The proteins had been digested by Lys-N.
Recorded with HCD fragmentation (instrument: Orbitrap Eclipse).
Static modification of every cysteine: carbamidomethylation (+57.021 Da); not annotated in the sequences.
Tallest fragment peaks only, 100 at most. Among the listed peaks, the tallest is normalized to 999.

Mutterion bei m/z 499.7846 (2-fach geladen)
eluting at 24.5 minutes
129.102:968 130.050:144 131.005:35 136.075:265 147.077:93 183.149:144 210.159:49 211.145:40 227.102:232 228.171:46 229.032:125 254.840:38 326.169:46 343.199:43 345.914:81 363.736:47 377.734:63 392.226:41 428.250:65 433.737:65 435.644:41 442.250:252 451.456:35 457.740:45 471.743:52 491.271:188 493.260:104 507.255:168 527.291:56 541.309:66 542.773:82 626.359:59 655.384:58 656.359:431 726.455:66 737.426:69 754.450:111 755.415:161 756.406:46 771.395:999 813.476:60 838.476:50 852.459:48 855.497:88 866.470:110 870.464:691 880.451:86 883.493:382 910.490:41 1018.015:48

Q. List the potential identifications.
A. KVDGRVVEP, 99%

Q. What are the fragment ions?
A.
mz,ion
210.159,b2-H2O
211.145,b2-NH3
227.102,y2-H2O
228.171,b2
326.169,b3-NH3
343.199,b3
377.734,b7 2+
433.737,b8-NH3 2+
442.250,b8 2+
491.271,parent-NH3 2+
655.384,b6
656.359,y6
726.455,a7
737.426,b7-NH3
754.450,b7
771.395,y7
852.459,y8-H2O
855.497,a8
866.470,b8-NH3
870.464,y8
883.493,b8

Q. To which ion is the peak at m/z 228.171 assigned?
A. Identity of m/z 228.171: b2 - the first 2 residues (KV), charge 1+.